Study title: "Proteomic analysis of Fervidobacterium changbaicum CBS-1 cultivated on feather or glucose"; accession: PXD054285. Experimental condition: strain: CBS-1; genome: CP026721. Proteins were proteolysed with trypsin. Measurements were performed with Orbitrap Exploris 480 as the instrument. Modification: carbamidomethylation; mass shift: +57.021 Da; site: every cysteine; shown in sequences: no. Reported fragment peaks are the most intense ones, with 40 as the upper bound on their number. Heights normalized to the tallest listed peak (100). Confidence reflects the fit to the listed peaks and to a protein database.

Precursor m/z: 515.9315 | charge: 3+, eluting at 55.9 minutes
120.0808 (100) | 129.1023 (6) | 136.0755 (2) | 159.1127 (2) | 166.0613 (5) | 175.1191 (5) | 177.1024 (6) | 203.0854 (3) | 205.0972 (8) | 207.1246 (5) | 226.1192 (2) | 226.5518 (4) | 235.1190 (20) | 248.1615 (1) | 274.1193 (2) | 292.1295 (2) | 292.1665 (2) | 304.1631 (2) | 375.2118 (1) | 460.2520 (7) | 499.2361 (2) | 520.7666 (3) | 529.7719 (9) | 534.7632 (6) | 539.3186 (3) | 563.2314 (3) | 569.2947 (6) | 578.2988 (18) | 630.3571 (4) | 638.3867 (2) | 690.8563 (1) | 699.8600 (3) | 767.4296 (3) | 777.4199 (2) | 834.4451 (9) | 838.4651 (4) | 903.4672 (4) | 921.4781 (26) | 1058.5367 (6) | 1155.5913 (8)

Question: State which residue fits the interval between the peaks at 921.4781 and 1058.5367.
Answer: The observed gap, 137.0586, agrees with the residue mass of histidine (H), 137.0589.

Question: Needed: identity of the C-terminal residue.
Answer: Arginine (R).

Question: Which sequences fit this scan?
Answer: FGSVPHSGFGLGVER
P(correct): 99%

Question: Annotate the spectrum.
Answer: 175.1191 is y1, 304.1631 is y2, 460.2520 is y4, 630.3571 is y6, 777.4199 is y7, 834.4451 is y8, 921.4781 is y9, 1058.5367 is y10, 529.7719 is y10^2, 1155.5913 is y11, 578.2988 is y11^2, 699.8600 is y14^2, 205.0972 is b2, 292.1295 is b3, 903.4672 is y9-18, 520.7666 is y10-18^2, 569.2947 is y11-18^2, 690.8563 is y14-18^2, 274.1193 is b3-18, 534.7632 is b11-18^2, 177.1024 is a2, 207.1246 is internal PH-28, 235.1190 is internal PH, 120.0808 is immonium F
Likely co-fragmented peptide: M(ox)MVNAFAEVYKTK (3+, m/z 516.59): 248.1615 is y2, 539.3186 is y4, 563.2314 is b5, 638.3867 is y5, 767.4296 is y6, 838.4651 is y7